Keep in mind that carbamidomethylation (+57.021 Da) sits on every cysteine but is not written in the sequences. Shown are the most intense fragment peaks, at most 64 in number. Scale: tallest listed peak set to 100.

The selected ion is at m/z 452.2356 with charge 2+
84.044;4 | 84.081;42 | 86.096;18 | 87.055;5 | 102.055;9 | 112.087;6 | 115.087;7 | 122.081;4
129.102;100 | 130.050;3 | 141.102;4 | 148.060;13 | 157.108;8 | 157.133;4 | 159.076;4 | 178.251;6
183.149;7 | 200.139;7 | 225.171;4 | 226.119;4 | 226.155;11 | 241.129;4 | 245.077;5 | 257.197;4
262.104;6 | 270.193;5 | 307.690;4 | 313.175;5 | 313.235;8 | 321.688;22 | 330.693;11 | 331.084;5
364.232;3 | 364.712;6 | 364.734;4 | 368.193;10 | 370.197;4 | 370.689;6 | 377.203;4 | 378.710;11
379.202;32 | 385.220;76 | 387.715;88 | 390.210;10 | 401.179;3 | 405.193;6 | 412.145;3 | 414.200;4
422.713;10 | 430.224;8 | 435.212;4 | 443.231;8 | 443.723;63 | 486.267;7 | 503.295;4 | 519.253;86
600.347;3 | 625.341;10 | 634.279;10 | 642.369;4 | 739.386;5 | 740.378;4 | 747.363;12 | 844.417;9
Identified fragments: y1 (148.060) | y2 (262.104) | y4 (519.253) | y5 (634.279) | y6 (747.363) | b2 (270.193) | b3 (385.220) | b4 (486.267) | b5 (642.369) | b5²⁺ (321.688) | b6²⁺ (378.710) | y1-H2O (130.050) | y2-NH3 (245.077) | y3-NH3 (401.179) | b3-NH3 (368.193) | b5-NH3 (625.341) | b5-NH3²⁺ (313.175) | b6-NH3 (739.386) | b6-NH3²⁺ (370.197) | precursor-H2O²⁺ (443.231) | precursor-NH3²⁺ (443.723) | immonium E-H2O (84.044) | immonium L/I (86.096) | immonium N (87.055) | immonium E (102.055) | immonium R-NH3 (112.087)
Ranking:
  RIDTRNE 99%
Modified residues: none | Elemental formula: C35H62N14O14 | Error: -0.4 ppm | Species: Homo sapiens | Measured neutral mass: 902.457 Da | Residues the ladder does not order: none

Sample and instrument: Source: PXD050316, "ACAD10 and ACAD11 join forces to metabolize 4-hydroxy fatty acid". The sample is from Homo sapiens. The sample: material: cell lysate affinity pull-down; extract: anti-HA pull-down. The protease used was Glu-C. Measured on Orbitrap Fusion Lumos (HCD).